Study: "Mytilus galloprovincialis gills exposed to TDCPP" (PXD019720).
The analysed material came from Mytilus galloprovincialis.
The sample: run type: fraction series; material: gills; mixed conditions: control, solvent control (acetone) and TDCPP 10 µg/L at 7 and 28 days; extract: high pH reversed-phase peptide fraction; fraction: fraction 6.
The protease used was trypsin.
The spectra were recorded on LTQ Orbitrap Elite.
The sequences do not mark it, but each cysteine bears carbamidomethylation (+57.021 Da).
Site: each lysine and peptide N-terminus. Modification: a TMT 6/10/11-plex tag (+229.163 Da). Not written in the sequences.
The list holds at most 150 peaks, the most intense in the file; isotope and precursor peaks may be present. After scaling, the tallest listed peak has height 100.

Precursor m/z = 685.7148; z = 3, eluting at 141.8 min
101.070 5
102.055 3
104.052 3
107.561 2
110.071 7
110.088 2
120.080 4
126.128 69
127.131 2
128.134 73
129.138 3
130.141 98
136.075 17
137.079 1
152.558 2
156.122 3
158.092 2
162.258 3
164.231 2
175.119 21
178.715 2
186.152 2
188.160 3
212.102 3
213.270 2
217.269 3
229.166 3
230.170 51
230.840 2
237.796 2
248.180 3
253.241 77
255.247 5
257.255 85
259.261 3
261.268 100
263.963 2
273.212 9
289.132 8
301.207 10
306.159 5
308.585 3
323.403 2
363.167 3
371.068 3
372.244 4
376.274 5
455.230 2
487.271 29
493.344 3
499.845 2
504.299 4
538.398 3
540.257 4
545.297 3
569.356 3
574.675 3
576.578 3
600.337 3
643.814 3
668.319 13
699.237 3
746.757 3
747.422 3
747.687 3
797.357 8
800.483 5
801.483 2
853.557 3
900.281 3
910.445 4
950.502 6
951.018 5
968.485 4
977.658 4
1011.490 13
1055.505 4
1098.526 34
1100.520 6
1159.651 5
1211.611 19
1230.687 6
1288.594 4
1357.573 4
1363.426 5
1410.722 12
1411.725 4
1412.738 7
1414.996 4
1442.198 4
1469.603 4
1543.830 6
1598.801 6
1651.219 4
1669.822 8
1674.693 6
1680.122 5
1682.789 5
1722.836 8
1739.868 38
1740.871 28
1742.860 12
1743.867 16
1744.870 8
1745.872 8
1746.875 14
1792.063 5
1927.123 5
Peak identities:
175.119: y1 +R
306.159: y2 +M
540.257: y4 +YA
668.319: y5 +Q
797.357: y6 +E
910.445: y7 +L
1011.490: y8 +T
1098.526: y9 +S
1211.611: y10 +I
301.207: b1 +A
372.244: b2 +A
487.271: b3 +D
158.092: y1-NH3
289.132: y2-NH3
273.212: a1
363.167: QYA internal
101.070: imm Q
102.055: imm E
104.052: imm M
136.075: imm Y
230.170: cleaved tag
126.128: reporter ion
127.131: reporter ion
128.134: reporter ion
129.138: reporter ion
130.141: reporter ion
137.079: imm Y isotope
Peptide matches:
#1 AADKISTLEQYAMR (99%)
Chemical formula: C84[13C]8H153N21[15N]2O27S | Monoisotopic mass: 2054.1236 Da | Explained intensity: 43% | Cleavages seen: 12 of 13 | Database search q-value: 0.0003 | Protein match: T-complex protein 1 subunit epsilon (MGAL_10B076912, A0A8B6BGH3) | Protein positions: 436-449 | Organism: Mytilus galloprovincialis | Order taken from the database: Y11-A12